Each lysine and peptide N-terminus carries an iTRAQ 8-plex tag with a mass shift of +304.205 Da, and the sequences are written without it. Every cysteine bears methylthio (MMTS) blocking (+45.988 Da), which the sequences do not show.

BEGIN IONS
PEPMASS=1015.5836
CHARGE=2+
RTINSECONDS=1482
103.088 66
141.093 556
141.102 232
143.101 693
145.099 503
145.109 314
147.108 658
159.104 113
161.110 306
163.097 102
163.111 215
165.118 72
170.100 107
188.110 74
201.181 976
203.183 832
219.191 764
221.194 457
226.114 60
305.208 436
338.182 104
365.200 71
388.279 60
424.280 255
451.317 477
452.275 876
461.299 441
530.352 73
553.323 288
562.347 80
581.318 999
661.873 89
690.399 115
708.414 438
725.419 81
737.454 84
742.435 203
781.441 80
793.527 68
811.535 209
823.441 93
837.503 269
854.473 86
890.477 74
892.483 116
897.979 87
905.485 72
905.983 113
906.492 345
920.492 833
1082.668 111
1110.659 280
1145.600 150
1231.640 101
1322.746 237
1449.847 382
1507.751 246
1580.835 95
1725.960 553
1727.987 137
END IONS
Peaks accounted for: [(305.208, "cleaved tag"), (424.280, "a1"), (451.317, "y1"), (452.275, "b1"), (553.323, "a2"), (562.347, "y2-NH3"), (581.318, "b2"), (661.873, "b6²⁺"), (690.399, "y3-H2O"), (708.414, "y3"), (725.419, "y7²⁺"), (742.435, "internal PKPN[+0.9840]"), (781.441, "b8-H2O²⁺"), (823.441, "y4"), (920.492, "y5"), (1082.668, "a4"), (1110.659, "b4"), (1322.746, "b6"), (1449.847, "y7")]
Best match: FEPKPN[+0.9840]EQK
How sure: firm
PTMs: deamidation on N6
Chemical formula: C71[13C]21H148N21[15N]3O26
Precursor mass error: -4.2 ppm
Share of listed intensity explained: 37%
Cleavages seen: 6 of 8
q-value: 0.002
Species: Trichinella pseudospiralis
Residues the ladder does not order: P3-K4, E7-Q8

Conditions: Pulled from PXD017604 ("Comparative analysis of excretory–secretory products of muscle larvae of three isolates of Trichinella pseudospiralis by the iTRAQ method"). The sample was prepared from Trichinella pseudospiralis. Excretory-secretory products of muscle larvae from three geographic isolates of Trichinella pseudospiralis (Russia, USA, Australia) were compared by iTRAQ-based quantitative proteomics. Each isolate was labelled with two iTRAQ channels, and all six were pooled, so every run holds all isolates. Protein digestion was performed with trypsin. Acquisition was done on Q Exactive.